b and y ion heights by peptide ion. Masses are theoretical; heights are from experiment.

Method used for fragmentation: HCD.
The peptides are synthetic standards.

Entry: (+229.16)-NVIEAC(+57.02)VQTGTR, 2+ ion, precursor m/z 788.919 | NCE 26
1) m/z=443.282 | RelativeIntensity=100 | annotation=b2
2) m/z=1134.557 | RelativeIntensity=93 | annotation=y10
3) m/z=685.408 | RelativeIntensity=66 | annotation=b4
4) m/z=1021.473 | RelativeIntensity=66 | annotation=y9
5) m/z=892.431 | RelativeIntensity=65 | annotation=y8
6) m/z=556.366 | RelativeIntensity=62 | annotation=b3
7) m/z=344.213 | RelativeIntensity=61 | annotation=b1
8) m/z=1233.626 | RelativeIntensity=41 | annotation=y11
9) m/z=756.445 | RelativeIntensity=36 | annotation=b5
10) m/z=175.119 | RelativeIntensity=30 | annotation=y1
11) m/z=916.476 | RelativeIntensity=30 | annotation=b6
12) m/z=1143.603 | RelativeIntensity=29 | annotation=b8
13) m/z=1015.544 | RelativeIntensity=27 | annotation=b7
14) m/z=821.393 | RelativeIntensity=20 | annotation=y7
15) m/z=562.294 | RelativeIntensity=13 | annotation=y5
16) m/z=661.363 | RelativeIntensity=13 | annotation=y6
17) m/z=1402.720 | RelativeIntensity=13 | annotation=b11
18) m/z=434.236 | RelativeIntensity=11 | annotation=y4
19) m/z=1244.651 | RelativeIntensity=11 | annotation=b9
20) m/z=333.188 | RelativeIntensity=10 | annotation=y3
21) m/z=1301.672 | RelativeIntensity=5 | annotation=b10

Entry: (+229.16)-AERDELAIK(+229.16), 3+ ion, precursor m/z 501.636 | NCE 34
1) m/z=415.714 | RelativeIntensity=100 | annotation=b5^2
2) m/z=351.193 | RelativeIntensity=85 | annotation=b4^2
3) m/z=376.276 | RelativeIntensity=85 | annotation=y1
4) m/z=489.360 | RelativeIntensity=69 | annotation=y2
5) m/z=560.397 | RelativeIntensity=54 | annotation=y3
6) m/z=507.775 | RelativeIntensity=38 | annotation=b7^2
7) m/z=293.679 | RelativeIntensity=23 | annotation=b3^2
8) m/z=472.256 | RelativeIntensity=23 | annotation=b6^2
9) m/z=430.250 | RelativeIntensity=15 | annotation=b2
10) m/z=537.329 | RelativeIntensity=15 | annotation=y7^2
11) m/z=564.317 | RelativeIntensity=15 | annotation=b8^2
12) m/z=802.524 | RelativeIntensity=8 | annotation=y5

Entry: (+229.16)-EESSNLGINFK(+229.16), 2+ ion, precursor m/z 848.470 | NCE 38
1) m/z=376.276 | RelativeIntensity=100 | annotation=y1
2) m/z=359.213 | RelativeIntensity=85 | annotation=b1
3) m/z=776.362 | RelativeIntensity=84 | annotation=b5
4) m/z=637.387 | RelativeIntensity=78 | annotation=y3
5) m/z=488.255 | RelativeIntensity=71 | annotation=b2
6) m/z=946.468 | RelativeIntensity=66 | annotation=b7
7) m/z=523.344 | RelativeIntensity=63 | annotation=y2
8) m/z=807.493 | RelativeIntensity=55 | annotation=y5
9) m/z=889.446 | RelativeIntensity=38 | annotation=b6
10) m/z=575.287 | RelativeIntensity=33 | annotation=b3
11) m/z=662.319 | RelativeIntensity=30 | annotation=b4
12) m/z=1059.552 | RelativeIntensity=22 | annotation=b8
13) m/z=1173.595 | RelativeIntensity=21 | annotation=b9
14) m/z=920.577 | RelativeIntensity=18 | annotation=y6
15) m/z=750.471 | RelativeIntensity=17 | annotation=y4
16) m/z=1034.620 | RelativeIntensity=9 | annotation=y7
17) m/z=1208.684 | RelativeIntensity=9 | annotation=y9
18) m/z=1121.652 | RelativeIntensity=8 | annotation=y8
19) m/z=1337.726 | RelativeIntensity=8 | annotation=y10
20) m/z=1320.663 | RelativeIntensity=7 | annotation=b10

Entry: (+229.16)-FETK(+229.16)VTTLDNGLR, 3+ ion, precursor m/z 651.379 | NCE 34
1) m/z=459.267 | RelativeIntensity=100 | annotation=y4
2) m/z=747.434 | RelativeIntensity=100 | annotation=b9^2
3) m/z=175.119 | RelativeIntensity=43 | annotation=y1
4) m/z=345.224 | RelativeIntensity=36 | annotation=y3
5) m/z=532.331 | RelativeIntensity=29 | annotation=b5^2
6) m/z=482.797 | RelativeIntensity=21 | annotation=b4^2
7) m/z=633.379 | RelativeIntensity=21 | annotation=b7^2
8) m/z=889.474 | RelativeIntensity=21 | annotation=y8
9) m/z=377.239 | RelativeIntensity=14 | annotation=b1
10) m/z=506.281 | RelativeIntensity=14 | annotation=b2
11) m/z=582.855 | RelativeIntensity=14 | annotation=b6^2
12) m/z=832.967 | RelativeIntensity=14 | annotation=b11^2
13) m/z=689.921 | RelativeIntensity=7 | annotation=b8^2
14) m/z=723.927 | RelativeIntensity=7 | annotation=y11^2
15) m/z=788.449 | RelativeIntensity=7 | annotation=y12^2